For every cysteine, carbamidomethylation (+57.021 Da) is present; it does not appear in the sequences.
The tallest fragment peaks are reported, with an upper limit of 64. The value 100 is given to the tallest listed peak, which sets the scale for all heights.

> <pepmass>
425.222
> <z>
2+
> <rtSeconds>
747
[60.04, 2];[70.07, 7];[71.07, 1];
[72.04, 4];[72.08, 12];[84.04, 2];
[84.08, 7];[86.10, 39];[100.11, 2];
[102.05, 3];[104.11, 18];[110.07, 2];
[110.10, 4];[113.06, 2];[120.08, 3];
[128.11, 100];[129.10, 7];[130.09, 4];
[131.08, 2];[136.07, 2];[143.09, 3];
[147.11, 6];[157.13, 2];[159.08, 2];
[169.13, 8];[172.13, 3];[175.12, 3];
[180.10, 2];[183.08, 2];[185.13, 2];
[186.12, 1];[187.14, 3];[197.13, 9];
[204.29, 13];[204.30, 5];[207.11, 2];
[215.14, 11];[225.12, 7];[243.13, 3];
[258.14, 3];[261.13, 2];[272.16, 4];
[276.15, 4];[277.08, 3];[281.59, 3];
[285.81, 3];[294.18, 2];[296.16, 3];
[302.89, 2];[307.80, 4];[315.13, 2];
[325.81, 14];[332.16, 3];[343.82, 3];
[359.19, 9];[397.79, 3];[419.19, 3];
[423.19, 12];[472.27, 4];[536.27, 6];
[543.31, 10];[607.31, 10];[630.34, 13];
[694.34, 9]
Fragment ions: 147.11 y1 +K, 276.15 y2 +E, 423.19 y3 +M[Oxidation], 536.27 y4 +I, 607.31 y5 +A, 694.34 y6 +S, 243.13 b2 +[Acetyl]-LS, 129.10 y1-H2O, 130.09 y1-NH3, 258.14 y2-H2O, 359.19 y3-CH4SO, 472.27 y4-CH4SO, 543.31 y5-CH4SO, 630.34 y6-CH4SO, 225.12 b2-H2O, 296.16 b3-H2O, 128.11 a1, 215.14 a2, 131.08 int(SA-CO), 157.13 int(AI-CO), 159.08 int(SA), 185.13 int(AI), 261.13 int(IM[Oxidation]), 272.16 int(SAI), 277.08 int(M[Oxidation]E), 332.16 int(AIM[Oxidation]), 419.19 int(SAIM[Oxidation]), 60.04 immonium S, 84.04 immonium E-H2O, 84.08 immonium K-NH3, 86.10 immonium L/I, 102.05 immonium E
Top candidate: [Acetyl]-LSAIM[Oxidation]EK
Posterior probability: 0.90
Matched intensity: 67%
Bond coverage: 6 of 6
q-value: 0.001
From protein: Adenylate kinase isoenzyme 1 (Ak1, Q9R0Y5)
Location: 57-63
Protein's organism: Mus musculus
Observed mass: 848.429 Da
Order taken from the database: none

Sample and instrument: Sample species: Mus musculus. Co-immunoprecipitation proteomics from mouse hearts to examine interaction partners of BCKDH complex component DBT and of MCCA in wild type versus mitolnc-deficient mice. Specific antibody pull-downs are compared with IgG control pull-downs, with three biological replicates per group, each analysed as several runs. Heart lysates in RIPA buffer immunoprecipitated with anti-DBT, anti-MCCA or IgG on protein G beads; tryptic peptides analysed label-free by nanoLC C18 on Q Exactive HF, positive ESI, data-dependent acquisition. The sample: genotype: wild type; treatment: anti-DBT antibody pull-down. The protein sample was treated with trypsin for digestion. These are HCD spectra.